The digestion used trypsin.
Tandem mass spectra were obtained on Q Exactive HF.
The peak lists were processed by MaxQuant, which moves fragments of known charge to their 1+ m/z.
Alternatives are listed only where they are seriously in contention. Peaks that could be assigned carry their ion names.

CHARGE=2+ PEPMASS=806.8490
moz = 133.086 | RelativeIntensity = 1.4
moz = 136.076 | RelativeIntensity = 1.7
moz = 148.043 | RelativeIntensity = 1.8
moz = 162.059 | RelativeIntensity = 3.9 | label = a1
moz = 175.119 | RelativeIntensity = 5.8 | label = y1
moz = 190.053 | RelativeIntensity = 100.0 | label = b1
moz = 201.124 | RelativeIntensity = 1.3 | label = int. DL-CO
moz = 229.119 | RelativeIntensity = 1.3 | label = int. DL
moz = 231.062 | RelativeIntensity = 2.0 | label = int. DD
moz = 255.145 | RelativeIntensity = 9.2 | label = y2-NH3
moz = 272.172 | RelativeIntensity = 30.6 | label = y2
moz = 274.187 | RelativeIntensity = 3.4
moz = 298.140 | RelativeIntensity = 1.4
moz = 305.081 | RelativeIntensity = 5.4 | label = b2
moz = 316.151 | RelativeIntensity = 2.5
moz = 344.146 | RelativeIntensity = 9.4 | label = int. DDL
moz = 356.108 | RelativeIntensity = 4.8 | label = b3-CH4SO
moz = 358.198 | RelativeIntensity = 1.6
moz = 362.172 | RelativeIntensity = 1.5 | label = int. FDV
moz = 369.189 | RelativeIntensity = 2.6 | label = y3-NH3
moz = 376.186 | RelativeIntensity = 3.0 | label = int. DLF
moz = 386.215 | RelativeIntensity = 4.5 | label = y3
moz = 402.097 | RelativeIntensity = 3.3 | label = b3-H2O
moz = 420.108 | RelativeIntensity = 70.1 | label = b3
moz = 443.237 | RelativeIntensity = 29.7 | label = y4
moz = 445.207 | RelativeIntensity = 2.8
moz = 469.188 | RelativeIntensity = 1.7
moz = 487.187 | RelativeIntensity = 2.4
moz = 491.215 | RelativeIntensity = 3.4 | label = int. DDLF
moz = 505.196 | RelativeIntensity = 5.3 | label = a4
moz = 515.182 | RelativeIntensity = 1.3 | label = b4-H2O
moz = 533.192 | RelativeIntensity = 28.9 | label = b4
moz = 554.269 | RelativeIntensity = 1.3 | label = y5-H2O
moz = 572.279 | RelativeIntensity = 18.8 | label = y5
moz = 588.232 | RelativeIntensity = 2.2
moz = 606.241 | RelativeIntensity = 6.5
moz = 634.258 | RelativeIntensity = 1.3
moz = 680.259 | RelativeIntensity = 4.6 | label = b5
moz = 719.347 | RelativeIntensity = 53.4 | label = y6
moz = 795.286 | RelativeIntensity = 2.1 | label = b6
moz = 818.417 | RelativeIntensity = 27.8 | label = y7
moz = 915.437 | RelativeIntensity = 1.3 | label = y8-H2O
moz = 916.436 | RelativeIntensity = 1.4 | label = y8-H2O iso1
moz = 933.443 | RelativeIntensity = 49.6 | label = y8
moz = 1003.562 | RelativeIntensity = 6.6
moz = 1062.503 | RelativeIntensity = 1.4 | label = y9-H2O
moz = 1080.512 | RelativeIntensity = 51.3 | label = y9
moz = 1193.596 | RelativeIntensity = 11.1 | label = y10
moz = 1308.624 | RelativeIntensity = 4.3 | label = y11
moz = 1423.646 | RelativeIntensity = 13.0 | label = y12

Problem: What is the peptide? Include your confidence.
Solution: [+42.0106]-M[+15.9949]DDLFDVFEGNPR, confident

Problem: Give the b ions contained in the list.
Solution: b1, b2, b3, b4, b5 and b6.

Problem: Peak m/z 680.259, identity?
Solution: The peak at m/z 680.259 is the ion b5, which here means the first 5 residues (MDDLF), charge 1+.